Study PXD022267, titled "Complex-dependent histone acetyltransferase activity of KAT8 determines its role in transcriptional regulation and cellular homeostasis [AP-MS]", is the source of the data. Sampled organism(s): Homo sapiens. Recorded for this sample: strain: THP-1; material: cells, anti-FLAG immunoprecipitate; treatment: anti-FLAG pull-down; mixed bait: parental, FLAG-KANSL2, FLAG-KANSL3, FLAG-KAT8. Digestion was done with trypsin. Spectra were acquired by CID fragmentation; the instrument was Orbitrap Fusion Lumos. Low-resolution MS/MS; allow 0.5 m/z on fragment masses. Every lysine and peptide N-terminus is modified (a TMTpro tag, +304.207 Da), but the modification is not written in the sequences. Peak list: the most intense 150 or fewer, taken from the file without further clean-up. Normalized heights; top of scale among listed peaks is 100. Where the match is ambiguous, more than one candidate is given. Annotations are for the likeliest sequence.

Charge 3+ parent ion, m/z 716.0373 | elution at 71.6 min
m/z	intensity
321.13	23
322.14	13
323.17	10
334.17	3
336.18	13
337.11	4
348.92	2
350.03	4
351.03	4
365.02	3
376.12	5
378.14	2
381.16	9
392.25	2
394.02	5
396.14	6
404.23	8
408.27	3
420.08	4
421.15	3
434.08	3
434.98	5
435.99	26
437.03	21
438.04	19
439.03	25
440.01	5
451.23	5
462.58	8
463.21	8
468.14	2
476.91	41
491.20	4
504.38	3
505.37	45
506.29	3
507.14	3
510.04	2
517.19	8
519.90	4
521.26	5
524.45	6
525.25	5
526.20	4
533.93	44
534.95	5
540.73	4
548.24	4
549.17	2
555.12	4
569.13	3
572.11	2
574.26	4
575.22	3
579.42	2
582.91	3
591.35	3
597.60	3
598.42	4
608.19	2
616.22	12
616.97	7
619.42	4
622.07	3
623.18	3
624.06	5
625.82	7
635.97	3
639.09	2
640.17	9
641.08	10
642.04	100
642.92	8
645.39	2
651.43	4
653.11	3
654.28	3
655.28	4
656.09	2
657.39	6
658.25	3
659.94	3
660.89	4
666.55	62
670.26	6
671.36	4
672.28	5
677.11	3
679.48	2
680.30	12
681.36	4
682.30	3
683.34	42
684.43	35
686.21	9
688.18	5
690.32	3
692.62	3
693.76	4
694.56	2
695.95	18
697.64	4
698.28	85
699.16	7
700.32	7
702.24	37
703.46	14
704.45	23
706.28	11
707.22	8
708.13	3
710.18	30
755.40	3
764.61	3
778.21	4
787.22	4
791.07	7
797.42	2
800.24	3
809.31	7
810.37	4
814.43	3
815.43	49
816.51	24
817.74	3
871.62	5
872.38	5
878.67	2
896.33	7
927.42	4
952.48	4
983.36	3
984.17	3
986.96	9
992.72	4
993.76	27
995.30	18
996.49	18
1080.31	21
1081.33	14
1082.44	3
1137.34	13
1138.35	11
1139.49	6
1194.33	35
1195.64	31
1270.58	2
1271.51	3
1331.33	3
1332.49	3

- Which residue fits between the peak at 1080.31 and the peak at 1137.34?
  The gap is 57.03, which matches glycine (G), residue mass 57.02.

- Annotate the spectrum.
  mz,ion
548.24,y5
706.28,y7
809.31,y8
896.33,y9
983.36,y10
1080.31,y11
1137.34,y12
1194.33,y13
666.55,y14(2+)
404.23,b1
517.19,b2
574.26,b3
702.24,b4
952.48,b6
476.91,b6(2+)
505.37,b7(2+)
533.93,b8(2+)
986.96,b18(2+)
815.43,b5 or y17(2+)
710.18,parent-H2O(3+)
810.37,y8 isotope
1081.33,y11 isotope
1138.35,y12 isotope

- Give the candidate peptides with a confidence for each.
  VLGQLHGGPSSCSATGTNR
Estimated probability: 99%

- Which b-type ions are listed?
  b1, b2, b3, b4, b6, b7, b8 and b18.

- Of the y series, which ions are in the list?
  y5, y7, y8, y9, y10, y11, y12, y13 and y14.